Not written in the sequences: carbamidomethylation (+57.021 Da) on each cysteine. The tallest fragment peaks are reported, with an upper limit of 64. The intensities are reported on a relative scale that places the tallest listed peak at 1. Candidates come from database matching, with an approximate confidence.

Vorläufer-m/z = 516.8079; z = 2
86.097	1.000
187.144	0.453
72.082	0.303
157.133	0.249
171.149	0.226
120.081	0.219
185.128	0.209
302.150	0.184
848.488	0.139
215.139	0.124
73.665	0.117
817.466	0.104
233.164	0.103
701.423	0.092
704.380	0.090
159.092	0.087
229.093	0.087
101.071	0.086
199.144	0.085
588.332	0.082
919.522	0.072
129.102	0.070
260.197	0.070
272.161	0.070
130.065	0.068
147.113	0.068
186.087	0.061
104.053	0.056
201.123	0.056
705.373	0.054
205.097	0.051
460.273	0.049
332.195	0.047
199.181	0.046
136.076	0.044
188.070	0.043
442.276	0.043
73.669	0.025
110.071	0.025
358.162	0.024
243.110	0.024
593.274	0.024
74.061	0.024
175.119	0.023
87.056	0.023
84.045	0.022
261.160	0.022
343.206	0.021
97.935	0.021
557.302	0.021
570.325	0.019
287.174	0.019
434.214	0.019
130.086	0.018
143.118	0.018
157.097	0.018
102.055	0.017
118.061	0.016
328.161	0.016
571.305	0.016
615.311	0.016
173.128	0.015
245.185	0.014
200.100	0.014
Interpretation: IAFLQAELK
ID confidence: 99%
Mods: none | Monoisotopic mass: 1031.6015 Da | Precursor mass error: -0.3 ppm | Matched intensity: 48% | Source protein: Uncharacterized protein (NEMVEDRAFT_v1g63023, A7RM94) | Order not shown by the fragments: A6-E7
Fragment matches:
86.097	1.000 = immonium L/I
187.144	0.453 = ?
72.082	0.303 = ?
157.133	0.249 = a2
171.149	0.226 = ?
120.081	0.219 = immonium F
185.128	0.209 = b2
302.150	0.184 = ?
848.488	0.139 = y7
215.139	0.124 = ?
73.665	0.117 = ?
817.466	0.104 = ?
233.164	0.103 = internal FL-CO
701.423	0.092 = y6
704.380	0.090 = ?
159.092	0.087 = ?
229.093	0.087 = ?
101.071	0.086 = immonium Q
199.144	0.085 = ?
588.332	0.082 = y5
919.522	0.072 = y8
129.102	0.070 = y1-H2O
260.197	0.070 = y2
272.161	0.070 = ?
130.065	0.068 = ?
147.113	0.068 = y1
186.087	0.061 = ?
104.053	0.056 = ?
201.123	0.056 = ?
705.373	0.054 = ?
205.097	0.051 = ?
460.273	0.049 = y4
332.195	0.047 = b3
199.181	0.046 = ?
136.076	0.044 = ?
188.070	0.043 = ?
442.276	0.043 = ?
73.669	0.025 = ?
110.071	0.025 = ?
358.162	0.024 = ?
243.110	0.024 = ?
593.274	0.024 = ?
74.061	0.024 = ?
175.119	0.023 = ?
87.056	0.023 = ?
84.045	0.022 = immonium E-H2O
261.160	0.022 = internal FL
343.206	0.021 = ?
97.935	0.021 = ?
557.302	0.021 = ?
570.325	0.019 = y5-H2O
287.174	0.019 = ?
434.214	0.019 = ?
130.086	0.018 = y1-NH3
143.118	0.018 = ?
157.097	0.018 = ?
102.055	0.017 = immonium E
118.061	0.016 = ?
328.161	0.016 = ?
571.305	0.016 = y5-NH3
615.311	0.016 = ?
173.128	0.015 = ?
245.185	0.014 = ?
200.100	0.014 = ?

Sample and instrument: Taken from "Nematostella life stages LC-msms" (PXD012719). The sample under study is from Nematostella vectensis. Cleavage enzyme: trypsin. Acquired on Q Exactive with HCD.